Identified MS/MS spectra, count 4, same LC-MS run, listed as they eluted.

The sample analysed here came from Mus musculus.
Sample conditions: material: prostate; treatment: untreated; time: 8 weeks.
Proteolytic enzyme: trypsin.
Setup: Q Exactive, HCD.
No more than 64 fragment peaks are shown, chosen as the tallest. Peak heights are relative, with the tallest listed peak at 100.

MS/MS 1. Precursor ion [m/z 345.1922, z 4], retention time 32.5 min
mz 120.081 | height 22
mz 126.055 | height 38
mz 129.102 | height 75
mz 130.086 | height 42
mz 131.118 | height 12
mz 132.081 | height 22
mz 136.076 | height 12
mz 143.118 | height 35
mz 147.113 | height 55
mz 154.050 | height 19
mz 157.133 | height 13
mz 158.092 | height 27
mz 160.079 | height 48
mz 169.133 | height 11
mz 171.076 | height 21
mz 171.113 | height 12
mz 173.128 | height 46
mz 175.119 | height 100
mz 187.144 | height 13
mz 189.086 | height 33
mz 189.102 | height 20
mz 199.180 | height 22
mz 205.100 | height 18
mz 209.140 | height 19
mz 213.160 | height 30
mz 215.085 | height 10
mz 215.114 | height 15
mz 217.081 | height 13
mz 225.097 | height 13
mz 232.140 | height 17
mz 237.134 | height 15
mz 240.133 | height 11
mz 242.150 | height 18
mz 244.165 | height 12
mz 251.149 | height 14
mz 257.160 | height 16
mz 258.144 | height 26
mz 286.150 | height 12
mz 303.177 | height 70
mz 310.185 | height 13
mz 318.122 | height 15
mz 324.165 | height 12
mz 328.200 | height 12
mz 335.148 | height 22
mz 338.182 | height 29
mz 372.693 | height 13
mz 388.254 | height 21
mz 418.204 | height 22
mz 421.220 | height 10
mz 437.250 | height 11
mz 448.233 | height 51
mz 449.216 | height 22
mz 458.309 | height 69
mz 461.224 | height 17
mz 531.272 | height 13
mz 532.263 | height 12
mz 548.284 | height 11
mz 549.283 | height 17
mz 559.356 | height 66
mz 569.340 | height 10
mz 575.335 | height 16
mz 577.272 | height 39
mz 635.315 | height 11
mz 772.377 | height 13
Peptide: SESLHVSHILQK
Match probability: 90%
Mods: none
Measured neutral mass: 1376.740 Da
Annotation:
mz 120.081 | height 22 | label n/a
mz 126.055 | height 38 | label n/a
mz 129.102 | height 75 | label y1-18
mz 130.086 | height 42 | label y1-17
mz 131.118 | height 12 | label n/a
mz 132.081 | height 22 | label n/a
mz 136.076 | height 12 | label n/a
mz 143.118 | height 35 | label n/a
mz 147.113 | height 55 | label y1
mz 154.050 | height 19 | label n/a
mz 157.133 | height 13 | label n/a
mz 158.092 | height 27 | label n/a
mz 160.079 | height 48 | label n/a
mz 169.133 | height 11 | label n/a
mz 171.076 | height 21 | label n/a
mz 171.113 | height 12 | label n/a
mz 173.128 | height 46 | label n/a
mz 175.119 | height 100 | label n/a
mz 187.144 | height 13 | label n/a
mz 189.086 | height 33 | label a2
mz 189.102 | height 20 | label n/a
mz 199.180 | height 22 | label n/a
mz 205.100 | height 18 | label n/a
mz 209.140 | height 19 | label n/a
mz 213.160 | height 30 | label n/a
mz 215.085 | height 10 | label n/a
mz 215.114 | height 15 | label n/a
mz 217.081 | height 13 | label b2
mz 225.097 | height 13 | label n/a
mz 232.140 | height 17 | label n/a
mz 237.134 | height 15 | label n/a
mz 240.133 | height 11 | label n/a
mz 242.150 | height 18 | label n/a
mz 244.165 | height 12 | label n/a
mz 251.149 | height 14 | label n/a
mz 257.160 | height 16 | label y2-18
mz 258.144 | height 26 | label y2-17
mz 286.150 | height 12 | label n/a
mz 303.177 | height 70 | label n/a
mz 310.185 | height 13 | label n/a
mz 318.122 | height 15 | label n/a
mz 324.165 | height 12 | label n/a
mz 328.200 | height 12 | label n/a
mz 335.148 | height 22 | label n/a
mz 338.182 | height 29 | label n/a
mz 372.693 | height 13 | label n/a
mz 388.254 | height 21 | label y3
mz 418.204 | height 22 | label n/a
mz 421.220 | height 10 | label n/a
mz 437.250 | height 11 | label n/a
mz 448.233 | height 51 | label n/a
mz 449.216 | height 22 | label n/a
mz 458.309 | height 69 | label n/a
mz 461.224 | height 17 | label n/a
mz 531.272 | height 13 | label n/a
mz 532.263 | height 12 | label n/a
mz 548.284 | height 11 | label n/a
mz 549.283 | height 17 | label n/a
mz 559.356 | height 66 | label n/a
mz 569.340 | height 10 | label n/a
mz 575.335 | height 16 | label n/a
mz 577.272 | height 39 | label n/a
mz 635.315 | height 11 | label b6-18
mz 772.377 | height 13 | label n/a

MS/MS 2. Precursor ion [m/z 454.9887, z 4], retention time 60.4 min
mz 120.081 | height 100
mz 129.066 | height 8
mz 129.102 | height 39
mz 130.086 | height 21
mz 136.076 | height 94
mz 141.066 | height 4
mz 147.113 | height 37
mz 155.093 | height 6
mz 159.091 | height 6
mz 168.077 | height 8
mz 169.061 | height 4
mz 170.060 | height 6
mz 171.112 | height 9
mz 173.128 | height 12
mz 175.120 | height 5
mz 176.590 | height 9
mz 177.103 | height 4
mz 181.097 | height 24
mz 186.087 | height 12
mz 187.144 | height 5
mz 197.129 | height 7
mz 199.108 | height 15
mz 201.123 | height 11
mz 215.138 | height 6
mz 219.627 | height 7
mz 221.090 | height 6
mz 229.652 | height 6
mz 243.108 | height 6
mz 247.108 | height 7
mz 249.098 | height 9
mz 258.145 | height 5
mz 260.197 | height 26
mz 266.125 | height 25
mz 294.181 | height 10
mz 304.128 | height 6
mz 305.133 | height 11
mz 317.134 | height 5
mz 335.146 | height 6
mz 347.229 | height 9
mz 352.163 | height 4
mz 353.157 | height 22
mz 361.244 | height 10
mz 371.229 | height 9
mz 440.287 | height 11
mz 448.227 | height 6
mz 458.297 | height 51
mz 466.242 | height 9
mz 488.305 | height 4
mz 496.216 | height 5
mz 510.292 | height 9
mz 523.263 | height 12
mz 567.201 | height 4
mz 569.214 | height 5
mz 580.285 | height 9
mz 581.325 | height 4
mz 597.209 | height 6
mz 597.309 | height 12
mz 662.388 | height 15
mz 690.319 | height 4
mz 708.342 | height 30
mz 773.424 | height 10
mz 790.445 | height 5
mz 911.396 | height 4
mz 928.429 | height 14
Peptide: HQSLGGQYGVQGFPTIK
Match probability: 99%
Mods: none
Measured neutral mass: 1815.926 Da
Annotation:
mz 120.081 | height 100 | label immonium F
mz 129.066 | height 8 | label n/a
mz 129.102 | height 39 | label y1-18
mz 130.086 | height 21 | label y1-17
mz 136.076 | height 94 | label immonium Y
mz 141.066 | height 4 | label n/a
mz 147.113 | height 37 | label y1
mz 155.093 | height 6 | label n/a
mz 159.091 | height 6 | label n/a
mz 168.077 | height 8 | label b3-18^2
mz 169.061 | height 4 | label n/a
mz 170.060 | height 6 | label n/a
mz 171.112 | height 9 | label internal LG
mz 173.128 | height 12 | label internal SL-28
mz 175.120 | height 5 | label n/a
mz 176.590 | height 9 | label n/a
mz 177.103 | height 4 | label n/a
mz 181.097 | height 24 | label internal PT-18
mz 186.087 | height 12 | label internal GQ
mz 187.144 | height 5 | label internal TI-28
mz 197.129 | height 7 | label internal TI-18
mz 199.108 | height 15 | label internal PT
mz 201.123 | height 11 | label internal SL
mz 215.138 | height 6 | label internal TI
mz 219.627 | height 7 | label n/a
mz 221.090 | height 6 | label internal YG
mz 229.652 | height 6 | label y4^2
mz 243.108 | height 6 | label internal GGQ
mz 247.108 | height 7 | label n/a
mz 249.098 | height 9 | label b2-17
mz 258.145 | height 5 | label internal SLG
mz 260.197 | height 26 | label y2
mz 266.125 | height 25 | label b2
mz 294.181 | height 10 | label y5-18^2
mz 304.128 | height 6 | label n/a
mz 305.133 | height 11 | label n/a
mz 317.134 | height 5 | label n/a
mz 335.146 | height 6 | label b3-18
mz 347.229 | height 9 | label n/a
mz 352.163 | height 4 | label n/a
mz 353.157 | height 22 | label b3
mz 361.244 | height 10 | label y3
mz 371.229 | height 9 | label n/a
mz 440.287 | height 11 | label y4-18
mz 448.227 | height 6 | label b4-18
mz 458.297 | height 51 | label y4
mz 466.242 | height 9 | label b4
mz 488.305 | height 4 | label n/a
mz 496.216 | height 5 | label n/a
mz 510.292 | height 9 | label n/a
mz 523.263 | height 12 | label b5
mz 567.201 | height 4 | label n/a
mz 569.214 | height 5 | label n/a
mz 580.285 | height 9 | label b6
mz 581.325 | height 4 | label n/a
mz 597.209 | height 6 | label n/a
mz 597.309 | height 12 | label n/a
mz 662.388 | height 15 | label y6
mz 690.319 | height 4 | label n/a
mz 708.342 | height 30 | label b7
mz 773.424 | height 10 | label y7-17
mz 790.445 | height 5 | label y7
mz 911.396 | height 4 | label b9-17
mz 928.429 | height 14 | label b9

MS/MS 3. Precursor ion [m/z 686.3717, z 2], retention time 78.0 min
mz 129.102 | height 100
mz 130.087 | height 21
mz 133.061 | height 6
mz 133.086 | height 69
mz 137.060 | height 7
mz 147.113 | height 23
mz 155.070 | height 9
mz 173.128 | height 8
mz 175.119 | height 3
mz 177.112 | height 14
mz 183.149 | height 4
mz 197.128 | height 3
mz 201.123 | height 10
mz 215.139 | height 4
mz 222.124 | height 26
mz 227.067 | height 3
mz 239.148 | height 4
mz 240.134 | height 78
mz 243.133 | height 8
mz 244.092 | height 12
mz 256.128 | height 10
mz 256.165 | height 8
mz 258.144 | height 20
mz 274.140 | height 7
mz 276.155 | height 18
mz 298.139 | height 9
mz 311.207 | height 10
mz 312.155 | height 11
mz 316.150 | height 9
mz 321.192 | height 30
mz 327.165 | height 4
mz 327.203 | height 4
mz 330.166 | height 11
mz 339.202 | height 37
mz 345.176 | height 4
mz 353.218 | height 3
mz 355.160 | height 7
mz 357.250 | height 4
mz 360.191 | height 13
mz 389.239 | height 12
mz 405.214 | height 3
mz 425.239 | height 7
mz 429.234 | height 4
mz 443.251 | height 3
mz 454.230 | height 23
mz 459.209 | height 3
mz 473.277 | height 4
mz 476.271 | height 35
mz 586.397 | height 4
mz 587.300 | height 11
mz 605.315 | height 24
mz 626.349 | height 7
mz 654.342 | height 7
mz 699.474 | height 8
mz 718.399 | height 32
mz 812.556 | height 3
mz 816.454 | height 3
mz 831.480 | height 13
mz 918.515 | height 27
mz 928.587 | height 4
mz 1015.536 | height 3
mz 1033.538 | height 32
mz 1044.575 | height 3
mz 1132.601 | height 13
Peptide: [Gln->pyro-Glu]-QKVDSLLESLEK
Match probability: 99%
Mods: cyclisation to pyroglutamate on the N-terminus
Measured neutral mass: 1370.729 Da
Annotation:
mz 129.102 | height 100 | label y1-18
mz 130.087 | height 21 | label y1-17
mz 133.061 | height 6 | label n/a
mz 133.086 | height 69 | label n/a
mz 137.060 | height 7 | label n/a
mz 147.113 | height 23 | label y1
mz 155.070 | height 9 | label n/a
mz 173.128 | height 8 | label internal SL-28
mz 175.119 | height 3 | label n/a
mz 177.112 | height 14 | label n/a
mz 183.149 | height 4 | label n/a
mz 197.128 | height 3 | label n/a
mz 201.123 | height 10 | label internal SL
mz 215.139 | height 4 | label internal LE-28
mz 222.124 | height 26 | label b2-18
mz 227.067 | height 3 | label n/a
mz 239.148 | height 4 | label n/a
mz 240.134 | height 78 | label b2
mz 243.133 | height 8 | label internal LE
mz 244.092 | height 12 | label n/a
mz 256.128 | height 10 | label n/a
mz 256.165 | height 8 | label n/a
mz 258.144 | height 20 | label y2-18
mz 274.140 | height 7 | label n/a
mz 276.155 | height 18 | label y2
mz 298.139 | height 9 | label internal DSL-18
mz 311.207 | height 10 | label a3
mz 312.155 | height 11 | label internal LES-18
mz 316.150 | height 9 | label internal DSL
mz 321.192 | height 30 | label b3-18
mz 327.165 | height 4 | label n/a
mz 327.203 | height 4 | label n/a
mz 330.166 | height 11 | label internal LES
mz 339.202 | height 37 | label b3
mz 345.176 | height 4 | label n/a
mz 353.218 | height 3 | label n/a
mz 355.160 | height 7 | label n/a
mz 357.250 | height 4 | label n/a
mz 360.191 | height 13 | label n/a
mz 389.239 | height 12 | label y3
mz 405.214 | height 3 | label n/a
mz 425.239 | height 7 | label n/a
mz 429.234 | height 4 | label internal DSLL
mz 443.251 | height 3 | label internal SLLE
mz 454.230 | height 23 | label b4
mz 459.209 | height 3 | label internal ESLE
mz 473.277 | height 4 | label n/a
mz 476.271 | height 35 | label y4
mz 586.397 | height 4 | label n/a
mz 587.300 | height 11 | label y5-18
mz 605.315 | height 24 | label y5
mz 626.349 | height 7 | label a6
mz 654.342 | height 7 | label b6
mz 699.474 | height 8 | label n/a
mz 718.399 | height 32 | label y6
mz 812.556 | height 3 | label n/a
mz 816.454 | height 3 | label n/a
mz 831.480 | height 13 | label y7
mz 918.515 | height 27 | label y8
mz 928.587 | height 4 | label n/a
mz 1015.536 | height 3 | label y9-18
mz 1033.538 | height 32 | label y9
mz 1044.575 | height 3 | label n/a
mz 1132.601 | height 13 | label y10

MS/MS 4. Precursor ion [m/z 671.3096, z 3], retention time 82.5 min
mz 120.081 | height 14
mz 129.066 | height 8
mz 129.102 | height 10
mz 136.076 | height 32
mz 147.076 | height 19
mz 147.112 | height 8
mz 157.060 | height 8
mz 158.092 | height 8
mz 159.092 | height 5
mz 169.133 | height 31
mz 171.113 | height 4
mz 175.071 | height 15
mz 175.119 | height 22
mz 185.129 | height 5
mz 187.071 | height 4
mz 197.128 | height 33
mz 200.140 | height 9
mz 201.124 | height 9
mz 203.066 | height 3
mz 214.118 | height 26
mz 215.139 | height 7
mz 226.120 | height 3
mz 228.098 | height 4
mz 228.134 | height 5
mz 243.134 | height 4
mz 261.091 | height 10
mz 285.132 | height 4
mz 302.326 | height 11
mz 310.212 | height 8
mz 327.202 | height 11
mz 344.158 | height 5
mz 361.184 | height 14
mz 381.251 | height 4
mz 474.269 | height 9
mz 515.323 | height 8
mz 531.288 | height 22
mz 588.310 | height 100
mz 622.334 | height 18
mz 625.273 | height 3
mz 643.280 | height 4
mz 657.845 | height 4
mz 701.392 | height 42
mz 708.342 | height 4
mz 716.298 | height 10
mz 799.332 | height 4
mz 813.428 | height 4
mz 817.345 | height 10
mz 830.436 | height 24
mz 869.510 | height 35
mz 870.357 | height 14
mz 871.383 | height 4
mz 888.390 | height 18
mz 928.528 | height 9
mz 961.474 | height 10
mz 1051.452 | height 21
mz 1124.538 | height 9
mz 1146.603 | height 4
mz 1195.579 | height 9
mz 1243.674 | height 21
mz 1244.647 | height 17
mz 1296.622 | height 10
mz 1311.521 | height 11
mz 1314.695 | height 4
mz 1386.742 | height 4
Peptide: SSADAFHTAYMELGGLGER
Match probability: 99%
Mods: none
Measured neutral mass: 2010.907 Da
Annotation:
mz 120.081 | height 14 | label immonium F
mz 129.066 | height 8 | label n/a
mz 129.102 | height 10 | label n/a
mz 136.076 | height 32 | label immonium Y
mz 147.076 | height 19 | label a2
mz 147.112 | height 8 | label n/a
mz 157.060 | height 8 | label b2-18
mz 158.092 | height 8 | label y1-17
mz 159.092 | height 5 | label n/a
mz 169.133 | height 31 | label n/a
mz 171.113 | height 4 | label internal LG
mz 175.071 | height 15 | label b2
mz 175.119 | height 22 | label y1
mz 185.129 | height 5 | label n/a
mz 187.071 | height 4 | label internal AD
mz 197.128 | height 33 | label n/a
mz 200.140 | height 9 | label n/a
mz 201.124 | height 9 | label n/a
mz 203.066 | height 3 | label n/a
mz 214.118 | height 26 | label n/a
mz 215.139 | height 7 | label internal EL-28
mz 226.120 | height 3 | label n/a
mz 228.098 | height 4 | label b3-18
mz 228.134 | height 5 | label internal LGG
mz 243.134 | height 4 | label internal EL
mz 261.091 | height 10 | label internal ME
mz 285.132 | height 4 | label internal FH
mz 302.326 | height 11 | label n/a
mz 310.212 | height 8 | label n/a
mz 327.202 | height 11 | label n/a
mz 344.158 | height 5 | label y3-17
mz 361.184 | height 14 | label y3
mz 381.251 | height 4 | label n/a
mz 474.269 | height 9 | label y4
mz 515.323 | height 8 | label n/a
mz 531.288 | height 22 | label y5
mz 588.310 | height 100 | label y6
mz 622.334 | height 18 | label n/a
mz 625.273 | height 3 | label n/a
mz 643.280 | height 4 | label n/a
mz 657.845 | height 4 | label n/a
mz 701.392 | height 42 | label y7
mz 708.342 | height 4 | label y13-18^2
mz 716.298 | height 10 | label b7
mz 799.332 | height 4 | label b8-18
mz 813.428 | height 4 | label n/a
mz 817.345 | height 10 | label b8
mz 830.436 | height 24 | label y8
mz 869.510 | height 35 | label n/a
mz 870.357 | height 14 | label n/a
mz 871.383 | height 4 | label n/a
mz 888.390 | height 18 | label b9
mz 928.528 | height 9 | label n/a
mz 961.474 | height 10 | label y9
mz 1051.452 | height 21 | label b10
mz 1124.538 | height 9 | label y10
mz 1146.603 | height 4 | label n/a
mz 1195.579 | height 9 | label y11
mz 1243.674 | height 21 | label n/a
mz 1244.647 | height 17 | label n/a
mz 1296.622 | height 10 | label y12
mz 1311.521 | height 11 | label b12
mz 1314.695 | height 4 | label n/a
mz 1386.742 | height 4 | label n/a